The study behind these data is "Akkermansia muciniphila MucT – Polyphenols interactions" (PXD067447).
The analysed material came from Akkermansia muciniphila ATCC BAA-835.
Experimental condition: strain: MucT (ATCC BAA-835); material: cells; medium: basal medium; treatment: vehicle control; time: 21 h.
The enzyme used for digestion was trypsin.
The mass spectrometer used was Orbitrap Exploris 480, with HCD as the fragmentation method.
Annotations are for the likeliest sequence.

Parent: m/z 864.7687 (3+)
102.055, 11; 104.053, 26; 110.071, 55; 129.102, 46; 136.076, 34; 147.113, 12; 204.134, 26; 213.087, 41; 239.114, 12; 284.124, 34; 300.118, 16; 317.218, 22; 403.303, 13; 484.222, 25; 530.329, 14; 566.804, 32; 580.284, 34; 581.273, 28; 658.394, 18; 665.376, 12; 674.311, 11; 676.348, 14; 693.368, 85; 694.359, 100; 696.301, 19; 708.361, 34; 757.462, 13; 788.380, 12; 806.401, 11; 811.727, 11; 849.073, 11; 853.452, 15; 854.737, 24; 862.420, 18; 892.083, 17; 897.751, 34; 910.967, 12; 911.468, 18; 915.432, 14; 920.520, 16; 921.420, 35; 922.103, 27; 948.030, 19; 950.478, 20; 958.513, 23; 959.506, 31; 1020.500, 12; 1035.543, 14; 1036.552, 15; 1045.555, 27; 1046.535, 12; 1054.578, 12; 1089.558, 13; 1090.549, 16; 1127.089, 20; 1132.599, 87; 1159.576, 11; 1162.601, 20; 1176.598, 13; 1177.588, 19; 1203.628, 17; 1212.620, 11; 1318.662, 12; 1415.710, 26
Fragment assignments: {"y1": 147.11, "y2": 204.13, "y3": 317.22, "y5": 530.33, "y6": 658.39, "y7": 757.46, "y8": 920.52, "y9": 1035.54, "y10": 1132.60, "y10++": 566.80, "y11": 1203.63, "y12": 1318.66, "y13": 1415.71, "y13++": 708.36, "b6": 580.28, "b7": 693.37, "b10": 958.51, "b11": 1089.56, "y1-H2O": 129.10, "b7-NH3": 676.35, "a7": 665.38, "int PD": 213.09, "int PDA": 284.12, "int SPD": 300.12, "int PPAMS": 484.22, "int PPAMSP": 581.27, "M immonium": 104.05, "H immonium": 110.07, "Y immonium": 136.08, "y9 iso1": 1036.55}
Match: TVNGHAIPPAMSPDAPDYVQNVLGK as its M+1 isotope (prob. 0.85) or another sequence or form (prob. 0.15)
Mods: none; Calculated monoisotopic mass: 2590.2850 Da; Taxon: Akkermansia muciniphila; Residues whose order the peaks leave open: T1-A6, P8-A10, N21-V22